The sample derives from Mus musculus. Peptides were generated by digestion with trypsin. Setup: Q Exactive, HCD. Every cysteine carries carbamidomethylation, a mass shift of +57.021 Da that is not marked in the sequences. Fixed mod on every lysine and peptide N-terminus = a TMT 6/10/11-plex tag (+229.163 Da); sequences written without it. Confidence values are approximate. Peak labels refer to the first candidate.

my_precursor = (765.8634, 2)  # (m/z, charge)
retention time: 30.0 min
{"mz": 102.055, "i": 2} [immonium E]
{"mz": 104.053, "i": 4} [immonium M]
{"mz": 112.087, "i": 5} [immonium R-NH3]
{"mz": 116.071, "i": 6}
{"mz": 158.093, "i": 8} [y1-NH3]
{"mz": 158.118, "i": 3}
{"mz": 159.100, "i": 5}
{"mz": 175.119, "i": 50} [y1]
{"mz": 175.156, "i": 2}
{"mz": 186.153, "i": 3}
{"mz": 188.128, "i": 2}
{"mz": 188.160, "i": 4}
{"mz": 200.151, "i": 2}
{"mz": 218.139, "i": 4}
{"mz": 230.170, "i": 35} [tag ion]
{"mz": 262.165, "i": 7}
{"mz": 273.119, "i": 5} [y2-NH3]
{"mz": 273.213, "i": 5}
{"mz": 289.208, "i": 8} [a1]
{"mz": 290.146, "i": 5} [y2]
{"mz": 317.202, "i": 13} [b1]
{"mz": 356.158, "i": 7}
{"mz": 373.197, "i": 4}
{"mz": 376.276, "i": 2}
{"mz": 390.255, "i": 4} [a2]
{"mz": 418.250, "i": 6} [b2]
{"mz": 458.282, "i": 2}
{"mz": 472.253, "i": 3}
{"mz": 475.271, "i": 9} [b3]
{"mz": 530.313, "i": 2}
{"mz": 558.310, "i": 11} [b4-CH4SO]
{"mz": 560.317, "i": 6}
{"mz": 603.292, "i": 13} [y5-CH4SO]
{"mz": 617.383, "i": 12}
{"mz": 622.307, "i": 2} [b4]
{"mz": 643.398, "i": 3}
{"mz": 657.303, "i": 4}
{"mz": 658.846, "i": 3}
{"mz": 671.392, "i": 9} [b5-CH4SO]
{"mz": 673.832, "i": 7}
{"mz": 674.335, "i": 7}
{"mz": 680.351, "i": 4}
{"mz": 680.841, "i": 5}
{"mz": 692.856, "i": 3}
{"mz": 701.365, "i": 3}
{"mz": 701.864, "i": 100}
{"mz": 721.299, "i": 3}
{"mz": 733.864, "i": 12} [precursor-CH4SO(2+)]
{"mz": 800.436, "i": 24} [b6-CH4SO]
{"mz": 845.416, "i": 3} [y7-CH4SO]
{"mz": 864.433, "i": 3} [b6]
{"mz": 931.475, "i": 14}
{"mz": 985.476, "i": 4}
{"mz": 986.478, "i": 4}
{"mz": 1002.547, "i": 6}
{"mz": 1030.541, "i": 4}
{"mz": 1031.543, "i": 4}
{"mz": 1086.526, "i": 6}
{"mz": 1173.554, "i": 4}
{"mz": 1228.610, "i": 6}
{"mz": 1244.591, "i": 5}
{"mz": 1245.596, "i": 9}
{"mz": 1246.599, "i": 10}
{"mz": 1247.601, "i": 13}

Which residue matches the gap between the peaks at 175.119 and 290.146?
The two peaks differ by 115.027; this matches aspartate (D), residue mass 115.027.

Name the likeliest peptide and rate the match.
#1 STGM(ox)IEM(ox)VMDR (0.85)
#2 STGM(ox)IEMVM(ox)DR (0.15)
Positional isomers that this scan does not fully resolve.

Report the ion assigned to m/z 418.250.
m/z 418.250 corresponds to b2, i.e. the first 2 residues (ST), charge 1+.

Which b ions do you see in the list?
b1, b2, b3, b4 and b6.

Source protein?
Myomesin 2 (Myom2, Q14BI5), residues 1069 to 1079.

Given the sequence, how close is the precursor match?
Calculated m/z 765.8618 implies an error of +2.1 ppm.